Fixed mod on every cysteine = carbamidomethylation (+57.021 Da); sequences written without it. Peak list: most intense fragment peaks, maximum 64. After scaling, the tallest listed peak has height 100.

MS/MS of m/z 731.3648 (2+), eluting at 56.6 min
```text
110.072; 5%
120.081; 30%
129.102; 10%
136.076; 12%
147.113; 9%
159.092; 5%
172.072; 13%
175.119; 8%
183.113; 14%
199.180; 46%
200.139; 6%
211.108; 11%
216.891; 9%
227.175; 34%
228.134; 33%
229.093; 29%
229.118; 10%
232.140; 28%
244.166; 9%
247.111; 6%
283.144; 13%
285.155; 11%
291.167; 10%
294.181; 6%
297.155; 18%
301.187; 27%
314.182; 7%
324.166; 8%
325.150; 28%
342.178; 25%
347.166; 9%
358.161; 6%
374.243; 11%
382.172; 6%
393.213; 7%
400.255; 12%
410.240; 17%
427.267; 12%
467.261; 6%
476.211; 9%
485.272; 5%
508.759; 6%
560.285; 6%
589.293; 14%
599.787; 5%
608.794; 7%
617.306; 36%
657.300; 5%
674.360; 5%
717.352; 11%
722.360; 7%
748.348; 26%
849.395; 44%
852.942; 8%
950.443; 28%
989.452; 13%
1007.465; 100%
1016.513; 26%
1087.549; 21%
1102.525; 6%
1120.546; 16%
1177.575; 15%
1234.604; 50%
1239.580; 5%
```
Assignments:
mz,ion
147.113,y1
244.166,y2
301.187,y3
400.255,y4
560.285,y5
617.306,y6
748.348,y7
849.395,y8
950.443,y9
1007.465,y10
1120.546,y11
1177.575,y12
589.293,y12(2+)
228.134,b2
285.155,b3
342.178,b4
129.102,y1-18
989.452,y10-18
608.794,y13-18(2+)
211.108,b2-17
324.166,b4-18
325.150,b4-17
200.139,a2
314.182,a4
722.360,prec-18(2+)
172.072,int(NG)
229.093,int(NGG)
Peptide: LNGGLGTTMGCVGPK
Confidence in the match: almost certain, 99%
Theoretical neutral mass: 1460.7116 Da; Precursor error: +2.4 ppm; Intensity explained: 53%; Bond coverage: 13 of 14; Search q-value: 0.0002; Observed mass: 1460.715 Da

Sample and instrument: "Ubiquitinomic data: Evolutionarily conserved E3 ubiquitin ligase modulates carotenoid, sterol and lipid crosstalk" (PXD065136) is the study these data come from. Species of origin: Phaffia rhodozyma. Conditions of this sample: strain: CBS 6938; genotype: wild type; material: cells; time: 12 h culture; extract: K-ε-GG ubiquitin remnant peptide enrichment. The proteins underwent trypsin digestion. The instrument in this experiment was Q Exactive HF-X; ions were fragmented by HCD.